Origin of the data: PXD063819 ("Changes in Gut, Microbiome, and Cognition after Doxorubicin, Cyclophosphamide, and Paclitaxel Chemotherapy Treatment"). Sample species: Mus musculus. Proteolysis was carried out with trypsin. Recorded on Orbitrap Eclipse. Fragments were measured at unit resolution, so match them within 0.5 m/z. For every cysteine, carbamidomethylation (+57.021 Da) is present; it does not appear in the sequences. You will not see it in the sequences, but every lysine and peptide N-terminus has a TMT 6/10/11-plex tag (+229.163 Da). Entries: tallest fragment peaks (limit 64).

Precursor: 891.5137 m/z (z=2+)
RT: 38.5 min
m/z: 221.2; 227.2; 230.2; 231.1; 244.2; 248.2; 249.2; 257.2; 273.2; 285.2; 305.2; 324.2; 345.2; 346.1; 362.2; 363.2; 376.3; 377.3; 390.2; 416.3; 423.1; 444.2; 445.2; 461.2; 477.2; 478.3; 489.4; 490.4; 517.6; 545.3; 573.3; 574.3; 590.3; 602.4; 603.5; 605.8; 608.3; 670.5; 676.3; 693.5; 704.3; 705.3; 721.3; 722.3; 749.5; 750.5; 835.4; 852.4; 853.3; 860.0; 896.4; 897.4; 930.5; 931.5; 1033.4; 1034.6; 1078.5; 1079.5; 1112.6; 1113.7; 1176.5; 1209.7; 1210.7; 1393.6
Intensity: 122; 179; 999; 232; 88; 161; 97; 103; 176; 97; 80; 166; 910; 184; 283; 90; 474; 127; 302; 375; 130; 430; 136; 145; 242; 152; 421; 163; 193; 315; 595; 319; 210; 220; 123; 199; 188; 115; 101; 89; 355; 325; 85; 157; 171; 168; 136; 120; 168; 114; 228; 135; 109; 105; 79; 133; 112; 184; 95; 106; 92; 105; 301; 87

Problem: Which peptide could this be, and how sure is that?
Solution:
1) DVEPPEHFILK (high, 99%)

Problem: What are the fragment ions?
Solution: 376.3: y1, 489.4: y2, 602.4: y3, 749.5: y4, 1112.6: y7, 1209.7: y8, 345.2: b1, 444.2: b2, 573.3: b3, 896.4: b6, 1033.4: b7, 704.3: b10^2, 416.3: a2, 545.3: a3, 377.3: y1+i, 445.2: b2+i, 490.4: y2+i, 897.4: b6+i

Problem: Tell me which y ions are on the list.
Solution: y1, y2, y3, y4, y7 and y8.

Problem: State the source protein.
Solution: Arginase-2, mitochondrial (Arg2, O08691), residues 200 to 210.

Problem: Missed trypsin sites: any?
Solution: None present.

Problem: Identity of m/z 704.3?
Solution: The annotation at m/z 704.3 is b10^2, which stands for the first 10 residues (DVEPPEHFIL), charge 2+.